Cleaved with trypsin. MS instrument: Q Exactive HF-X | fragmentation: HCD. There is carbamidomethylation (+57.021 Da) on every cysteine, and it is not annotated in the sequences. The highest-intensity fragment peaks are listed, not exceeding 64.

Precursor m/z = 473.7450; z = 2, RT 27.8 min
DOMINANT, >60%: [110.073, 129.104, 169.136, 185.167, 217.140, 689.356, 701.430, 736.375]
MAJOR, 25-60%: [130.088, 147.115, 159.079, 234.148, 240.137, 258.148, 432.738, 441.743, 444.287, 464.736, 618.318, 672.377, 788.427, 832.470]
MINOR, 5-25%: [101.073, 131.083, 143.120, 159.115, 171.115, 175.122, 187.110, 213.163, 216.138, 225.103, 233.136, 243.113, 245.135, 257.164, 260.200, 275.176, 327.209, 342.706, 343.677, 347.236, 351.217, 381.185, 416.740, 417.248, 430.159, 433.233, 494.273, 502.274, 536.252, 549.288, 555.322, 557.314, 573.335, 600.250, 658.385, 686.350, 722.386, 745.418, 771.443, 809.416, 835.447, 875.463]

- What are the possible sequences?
  HSIM(+15.99)DLSK - almost certain

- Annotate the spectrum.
    110.073 imm H
  129.104 y1-18
  130.088 y1-17
  147.115 y1
  216.138 y2-18
  225.103 b2
  234.148 y2
  243.113 b4^2
  347.236 y3
  441.743 precursor-64^2
  464.736 precursor-18^2
  536.252 b5-64
  600.250 b5
  658.385 y6-64
  722.386 y6
  736.375 b7-64
  745.418 y7-64
  809.416 y7
Probably mixed in: ASVANEDIK (2+), giving b2 159.079, b3 258.148, y2 260.200, y5 618.318, y6 689.356, y7 788.427, y8 875.463